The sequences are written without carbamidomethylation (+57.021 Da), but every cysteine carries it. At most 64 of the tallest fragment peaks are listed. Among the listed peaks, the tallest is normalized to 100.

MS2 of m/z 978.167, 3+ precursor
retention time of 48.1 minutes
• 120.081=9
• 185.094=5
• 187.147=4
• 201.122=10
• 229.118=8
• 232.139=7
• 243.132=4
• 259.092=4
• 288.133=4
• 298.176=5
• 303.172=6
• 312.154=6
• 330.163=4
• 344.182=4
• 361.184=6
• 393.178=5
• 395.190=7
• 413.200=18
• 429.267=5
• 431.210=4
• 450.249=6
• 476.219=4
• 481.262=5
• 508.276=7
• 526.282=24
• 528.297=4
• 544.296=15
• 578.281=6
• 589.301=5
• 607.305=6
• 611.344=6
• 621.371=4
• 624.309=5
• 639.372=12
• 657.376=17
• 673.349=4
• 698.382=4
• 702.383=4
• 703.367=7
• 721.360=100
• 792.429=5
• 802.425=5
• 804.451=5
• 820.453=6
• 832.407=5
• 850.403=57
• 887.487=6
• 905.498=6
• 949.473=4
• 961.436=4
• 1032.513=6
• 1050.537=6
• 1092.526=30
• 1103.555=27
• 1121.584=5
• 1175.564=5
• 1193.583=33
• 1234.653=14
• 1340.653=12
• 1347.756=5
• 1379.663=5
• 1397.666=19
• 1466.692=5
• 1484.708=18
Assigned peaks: 232.139 y2 +GR; 303.172 y3 +A; 450.249 y4 +F; 624.309 y6 +SS; 721.360 y7 +P; 361.184 y7 2+; 850.403 y8 +E; 1092.526 y10 +LE; 1193.583 y11 +T; 1340.653 y12 +F; 1397.666 y13 +G; 1484.708 y14 +S; 229.118 b2 +DL; 330.163 b3 +T; 431.210 b4 +T; 544.296 b5 +L; 657.376 b6 +L; 820.453 b7 +Y; 949.473 b8 +E; 1050.537 b9 +T; 1121.584 b10 +A; 1234.653 b11 +L; 1347.756 b12 +L; 832.407 y8-H2O; 961.436 y9-H2O; 1175.564 y11-H2O; 1379.663 y13-H2O; 1466.692 y14-H2O; 312.154 b3-H2O; 413.200 b4-H2O; 526.282 b5-H2O; 639.372 b6-H2O; 802.425 b7-H2O; 1032.513 b9-H2O; 1103.555 b10-H2O; 201.122 a2; 243.132 internal LE; 259.092 internal EE; 344.182 internal TLE; 393.178 internal TSGF; 429.267 internal LTTL; 120.081 immonium F
First choice: DLTTLLYETALLTSGFTLEEPSSFAGR, probability 0.99
Intensity explained: 83%
Cleavages seen: 22 of 26
Observed mass: 2931.479 Da

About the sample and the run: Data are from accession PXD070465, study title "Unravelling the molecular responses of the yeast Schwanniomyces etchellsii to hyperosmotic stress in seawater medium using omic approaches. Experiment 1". Sample details: organism: Schwanniomyces etchellsii; strain: CECT 11406; material: yeast cells. Protein digestion was performed with trypsin. Acquired on TripleTOF 6600+.